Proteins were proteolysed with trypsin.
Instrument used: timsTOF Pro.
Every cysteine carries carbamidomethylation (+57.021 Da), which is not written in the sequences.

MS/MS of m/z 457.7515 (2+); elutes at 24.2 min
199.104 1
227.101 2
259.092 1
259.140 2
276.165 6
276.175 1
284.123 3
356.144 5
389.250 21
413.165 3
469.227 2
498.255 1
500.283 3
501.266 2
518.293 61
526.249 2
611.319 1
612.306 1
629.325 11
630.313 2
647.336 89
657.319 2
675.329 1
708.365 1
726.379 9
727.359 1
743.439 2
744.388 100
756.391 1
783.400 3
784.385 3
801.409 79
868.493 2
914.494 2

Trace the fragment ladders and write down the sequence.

The precursor at m/z 457.7515, charge 2+, has a neutral mass of 913.488 Da.

y ladder as read from the C-terminus, with water plus a proton (19.018) as the base:
y2 276.165: +257.147 = tentatively E + K, or R + T, order unknown
y3 389.250: +113.085 = L/I
y4 518.293: +129.043 = E
y5 647.336: +129.043 = E
y6 744.388: +97.052 = P
y7 801.409: +57.021 = G
Last y -> MH+ (whole peptide): 113.09 = L/I

That gives LGPEEL[257.147 Da]; these steps do not settle the rest. L is written for L/I.

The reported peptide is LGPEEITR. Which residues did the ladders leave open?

TR weighs 257.149, for the gap of 257.147.
Whole peptide: calculated 913.487 Da, measured 913.488.

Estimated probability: 99%
Assignments: 744.388 -> y6, 647.336 -> y5, 801.409 -> y7, 518.293 -> y4, 389.250 -> y3, 629.325 -> y5-H2O, 726.379 -> y6-H2O, 276.165 -> y2, 356.144 -> PEE internal, 500.283 -> y4-H2O, 284.123 -> GPE internal, 783.400 -> y7-H2O, 784.385 -> y7-NH3, 413.165 -> GPEE internal, 526.249 -> b5, 227.101 -> PE internal, 501.266 -> y4-NH3, 259.140 -> y2-NH3, 469.227 -> PEEI internal, 914.494 -> parent, 630.313 -> y5-NH3, 498.255 -> a5, 727.359 -> y6-NH3, 259.092 -> EE internal